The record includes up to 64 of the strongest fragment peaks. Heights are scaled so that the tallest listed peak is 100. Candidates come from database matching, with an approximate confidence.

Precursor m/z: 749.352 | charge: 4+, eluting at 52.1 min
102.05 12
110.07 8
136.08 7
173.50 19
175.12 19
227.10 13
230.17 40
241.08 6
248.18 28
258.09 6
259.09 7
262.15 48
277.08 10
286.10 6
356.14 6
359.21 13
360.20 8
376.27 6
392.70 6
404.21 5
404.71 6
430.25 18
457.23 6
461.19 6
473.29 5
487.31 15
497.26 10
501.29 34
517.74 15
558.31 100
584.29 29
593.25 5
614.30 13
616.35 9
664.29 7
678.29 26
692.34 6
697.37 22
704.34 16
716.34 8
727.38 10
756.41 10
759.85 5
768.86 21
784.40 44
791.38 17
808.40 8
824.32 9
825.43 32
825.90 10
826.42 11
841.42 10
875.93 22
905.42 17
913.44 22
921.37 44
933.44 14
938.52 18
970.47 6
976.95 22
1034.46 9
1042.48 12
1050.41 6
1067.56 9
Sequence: [TMT6plex]-EAAGPEEESDTLEK[TMT6plex]EPC[Carbamidomethyl]ASEDSR
Chance of being right: 99%
Modifications: a TMT 6/10/11-plex tag on the N-terminus, a TMT 6/10/11-plex tag on K14 and carbamidomethylation on C17
Monoisotopic mass: 2993.3813 Da
Intensity explained: 63%
Bonds covered: 18 of 22
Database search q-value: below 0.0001
Matched peaks:
- b4+, 558.31
- y2+, 262.15
- b6+, 784.40
- y8+, 921.37
- tag ion, 230.17
- b3+, 501.29
- y13+++, 584.29
- y15++, 976.95
- b7+, 913.44
- y13++, 875.93
- y11++, 768.86
- y1+, 175.12
- b2+, 430.25
- y10++, 704.34
- int(EK[TMT6plex]), 487.31
- y14++, 933.44
- b1+, 359.21
- int(PE), 227.10
- b8+, 1042.48
- immonium E, 102.05
- a6+, 756.41
- y7+, 824.32
- int(EK[TMT6plex]E), 616.35
- int(EE), 259.09
- y6+, 664.29
- int(PEE), 356.14
- y9+, 1050.41
- y8++, 461.19
- int(EE-H2O), 241.08
- int(PC[Carbamidomethyl]), 258.09
- y11-H2O++, 759.85
- y5+, 593.25
- a3+, 473.29
Another precursor seems to contribute: [TMT6plex]-M[Oxidation]EGDLNEM[Oxidation]EIQLSHANR, 3+, precursor 750.02. Ions: y3+ 360.20, y4+ 497.26, b4+ 678.29, y6+ 697.37, b5+ 791.38, y7+ 825.43, b6+ 905.42, y8+ 938.52, b7+ 1034.46, y9+ 1067.56

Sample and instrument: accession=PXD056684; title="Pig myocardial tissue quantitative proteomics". The specimen is from Sus scrofa domesticus. Protein cleavage by trypsin. Spectra from Orbitrap Fusion, fragmentation method HCD.